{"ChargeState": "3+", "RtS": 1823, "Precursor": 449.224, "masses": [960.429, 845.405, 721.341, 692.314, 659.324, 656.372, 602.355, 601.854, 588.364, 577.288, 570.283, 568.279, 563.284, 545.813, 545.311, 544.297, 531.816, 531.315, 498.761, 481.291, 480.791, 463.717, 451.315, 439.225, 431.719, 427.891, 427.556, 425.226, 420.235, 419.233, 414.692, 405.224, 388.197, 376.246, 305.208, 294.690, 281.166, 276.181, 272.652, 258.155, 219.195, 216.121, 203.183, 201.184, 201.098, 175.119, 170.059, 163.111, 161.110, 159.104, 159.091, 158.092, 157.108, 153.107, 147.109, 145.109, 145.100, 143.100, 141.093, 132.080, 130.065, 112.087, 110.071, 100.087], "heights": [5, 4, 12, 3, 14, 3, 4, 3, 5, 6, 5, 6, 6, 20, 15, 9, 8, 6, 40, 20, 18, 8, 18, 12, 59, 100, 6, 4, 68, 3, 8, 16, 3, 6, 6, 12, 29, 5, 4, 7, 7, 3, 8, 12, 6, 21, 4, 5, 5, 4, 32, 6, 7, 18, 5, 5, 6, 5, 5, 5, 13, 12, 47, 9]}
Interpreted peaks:
112.087	immonium R-NH3
157.108	y1-H2O
158.092	y1-NH3
159.091	immonium W
175.119	y1
258.155	y2-CH4SO
305.208	tag ion
405.224	y3-CH4SO
420.235	b1
427.891	precursor-CH4SO³⁺
431.719	y6-CH4SO²⁺
439.225	b4²⁺
463.717	y6²⁺
721.341	b3
Proposed sequence: (itraq8)-DWDRFM(ox)R
Confidence: 95%
Chemical formula: C52[13C]7H88N17[15N]O16S; Monoisotopic mass: 1344.6552 Da; Share of listed intensity explained: 44%; Backbone bonds with an ion: 4 of 6; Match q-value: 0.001; Observed mass: 1344.650 Da

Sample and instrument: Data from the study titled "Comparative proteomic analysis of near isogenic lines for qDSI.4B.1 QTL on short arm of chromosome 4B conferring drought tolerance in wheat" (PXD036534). The sample material stems from Triticum aestivum. Peptides were generated by digestion with trypsin. Spectra from Q Exactive HF.